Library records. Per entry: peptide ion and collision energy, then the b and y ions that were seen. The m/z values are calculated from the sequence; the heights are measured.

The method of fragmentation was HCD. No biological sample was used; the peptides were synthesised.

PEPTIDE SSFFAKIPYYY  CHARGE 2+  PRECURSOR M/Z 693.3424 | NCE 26
1041.540; 100 = b9+
781.424; 83 = b7+
345.145; 81 = y2+
605.261; 77 = y4+
182.081; 66 = y1+
917.477; 53 = y7+
1064.545; 42 = y8+
1204.604; 35 = b10+
602.805; 21 = b10++
846.440; 21 = y6+
322.140; 19 = b3+
439.742; 18 = b8++
540.245; 15 = b5+
668.340; 13 = b6+
718.345; 12 = y5+
175.071; 11 = b2+
469.208; 10 = b4+
521.274; 8 = b9++
878.477; 8 = b8+
1211.614; 7 = y9+
508.208; 3 = y3+
532.776; 2 = y8++

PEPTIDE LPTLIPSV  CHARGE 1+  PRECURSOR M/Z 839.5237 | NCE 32
425.276; 100 = b4+
312.192; 46 = b3+
538.360; 33 = b5+
302.171; 23 = y3+
415.255; 6 = y4+
211.144; 4 = b2+
205.118; 2 = y2+

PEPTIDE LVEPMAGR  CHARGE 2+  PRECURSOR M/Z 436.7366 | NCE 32
531.271; 100 = y5+
660.313; 52 = y6+
213.160; 34 = b2+
759.382; 25 = y7+
303.178; 16 = y3+
434.218; 15 = y4+
175.119; 14 = y1+
266.139; 14 = y5++
232.140; 10 = y2+
217.613; 2 = y4++
342.202; 2 = b3+
698.354; 1 = b7+

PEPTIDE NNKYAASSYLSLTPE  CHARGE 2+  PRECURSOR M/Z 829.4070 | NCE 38
245.113; 100 = y2+
346.161; 8 = y3+
229.093; 5 = b2+
520.251; 5 = b4+
148.060; 4 = y1+
591.289; 4 = b5+
357.188; 3 = b3+
662.326; 3 = b6+
836.390; 3 = b8+
999.453; 3 = b9+
749.358; 2 = b7+

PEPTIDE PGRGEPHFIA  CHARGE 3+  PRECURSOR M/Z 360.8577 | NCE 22
366.183; 100 = b7++
439.717; 83 = b8++
203.139; 7 = y2+
731.358; 6 = b7+
496.259; 5 = b9++
492.257; 4 = y9++
497.247; 3 = b5+
249.127; 2 = b5++
594.299; 2 = b6+

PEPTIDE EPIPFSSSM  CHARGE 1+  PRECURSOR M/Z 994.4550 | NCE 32
655.276; 100 = y6+
237.090; 13 = y2+
411.154; 9 = y4+
227.103; 8 = b2+
558.223; 7 = y5+
768.360; 6 = y7+
437.239; 5 = b4+
324.122; 4 = y3+
340.187; 4 = b3+
150.058; 2 = y1+

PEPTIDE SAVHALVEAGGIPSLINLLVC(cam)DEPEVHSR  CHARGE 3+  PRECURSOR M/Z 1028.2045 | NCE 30
1105.600; 100 = b12+
1128.474; 83 = y9+
1227.542; 77 = y10+
992.516; 65 = b11+
724.374; 59 = y6+
466.241; 43 = b5+
579.325; 42 = b6+
853.416; 41 = y7+
1340.626; 41 = y11+
678.393; 39 = b7+
871.994; 30 = b18++
807.436; 28 = b8+
878.473; 28 = b9+
399.210; 27 = y3+
968.443; 27 = y8+
395.204; 22 = b4+
989.507; 21 = y17++
1567.753; 17 = y13+
262.151; 16 = y2+
498.278; 14 = y4+
815.452; 14 = b17++
935.495; 12 = b10+
553.304; 11 = b12++
564.741; 9 = y9++
701.888; 8 = b15++
1453.710; 8 = y12+
175.119; 7 = y1+
758.430; 7 = b16++
1454.747; 7 = b28++
496.762; 6 = b11++
614.275; 6 = y10++
645.346; 6 = b14++
362.690; 3 = y6++
1203.110; 3 = y22++
1402.769; 3 = b15+
1978.006; 3 = y17+
784.380; 2 = y13++
840.922; 2 = y14++
1289.685; 2 = b14+

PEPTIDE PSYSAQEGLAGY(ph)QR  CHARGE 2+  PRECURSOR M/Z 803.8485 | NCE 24
844.371; 100 = y7+
674.266; 77 = y5+
603.229; 74 = y4+
973.414; 45 = y8+
763.326; 44 = b7+
1259.542; 38 = y11+
634.283; 36 = b6+
711.806; 29 = y12++
1172.510; 28 = y10+
1004.468; 26 = b10+
933.431; 23 = b9+
348.155; 20 = b3+
435.187; 20 = b4+
506.225; 20 = b5+
1101.472; 19 = y9+
787.350; 18 = y6+
185.092; 15 = b2+
303.178; 13 = y2+
1422.605; 13 = y12+
546.207; 10 = y3+
175.119; 9 = y1+
820.347; 9 = b8+
1304.520; 8 = b12+
586.758; 4 = y10++
1509.637; 4 = y13+
1061.490; 3 = b11+
1432.578; 3 = b13+
630.274; 2 = y11++

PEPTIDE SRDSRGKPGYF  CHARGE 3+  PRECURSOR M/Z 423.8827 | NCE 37
359.167; 100 = b3+
166.086; 84 = y1+
394.212; 40 = b7++
471.249; 31 = b9++
244.140; 23 = b2+
659.322; 23 = b6+
456.240; 18 = y8++
329.150; 15 = y2+
301.654; 11 = b5++
552.781; 9 = b10++
330.165; 4 = b6++

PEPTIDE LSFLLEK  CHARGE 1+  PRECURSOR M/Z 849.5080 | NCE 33
348.192; 100 = b3+
461.276; 68 = b4+
389.239; 56 = y3+
502.324; 29 = y4+
276.155; 26 = y2+
649.392; 21 = y5+
147.113; 16 = y1+
574.360; 12 = b5+
736.424; 11 = y6+
201.123; 9 = b2+
703.403; 4 = b6+

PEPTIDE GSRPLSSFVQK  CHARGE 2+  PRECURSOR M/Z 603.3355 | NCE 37
832.431; 100 = b8+
931.500; 48 = b9+
685.363; 47 = b7+
147.113; 33 = y1+
301.162; 27 = b3+
275.171; 19 = y2+
1059.558; 15 = b10+
374.240; 8 = y3+
598.331; 7 = b6+
416.719; 6 = b8++
905.509; 6 = y8+
511.299; 5 = b5+
343.185; 4 = b7++
695.372; 3 = y6+
145.061; 2 = b2+
466.253; 2 = b9++
521.308; 2 = y4+
608.340; 2 = y5+
453.258; 1 = y8++
808.456; 1 = y7+

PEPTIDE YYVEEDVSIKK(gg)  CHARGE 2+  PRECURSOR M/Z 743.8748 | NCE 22
1061.547; 100 = y8+
327.134; 91 = b2+
1160.616; 91 = y9+
580.812; 58 = y9++
589.367; 54 = y4+
932.505; 54 = y7+
803.462; 44 = y6+
389.251; 38 = y2+
426.202; 37 = b3+
261.156; 31 = y1+
898.383; 27 = b7+
688.435; 24 = y5+
799.314; 22 = b6+
555.245; 20 = b4+
662.343; 18 = y10++
684.288; 16 = b5+
502.335; 12 = y3+
1098.499; 12 = b9+
985.415; 6 = b8+
1226.594; 6 = b10+

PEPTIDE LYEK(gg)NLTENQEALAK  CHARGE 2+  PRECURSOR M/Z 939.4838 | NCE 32
1003.505; 100 = y9+
1230.632; 70 = y11+
218.150; 50 = y2+
1116.589; 49 = y10+
902.458; 48 = y8+
277.155; 43 = b2+
402.271; 41 = y4+
773.415; 40 = y7+
331.234; 33 = y3+
147.113; 27 = y1+
531.314; 21 = y5+
648.335; 21 = b4+
406.197; 12 = b3+
659.372; 12 = y6+
875.462; 12 = b6+
1472.770; 12 = y12+
736.889; 11 = y12++
762.378; 10 = b5+
1601.813; 6 = y13+
801.410; 5 = y13++
976.510; 5 = b7+

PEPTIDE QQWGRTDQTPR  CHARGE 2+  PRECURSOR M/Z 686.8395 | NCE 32
501.278; 100 = y4+
872.401; 77 = b7+
272.172; 23 = y2+
656.326; 20 = b5+
175.119; 17 = y1+
257.124; 15 = b2+
717.353; 15 = y6+
1101.507; 13 = b9+
616.305; 8 = y5+
373.219; 7 = y3+
558.781; 7 = y9++
1000.460; 5 = b8+
622.810; 4 = y10++
465.741; 3 = y8++
443.204; 2 = b3+
757.374; 2 = b6+
1198.560; 2 = b10+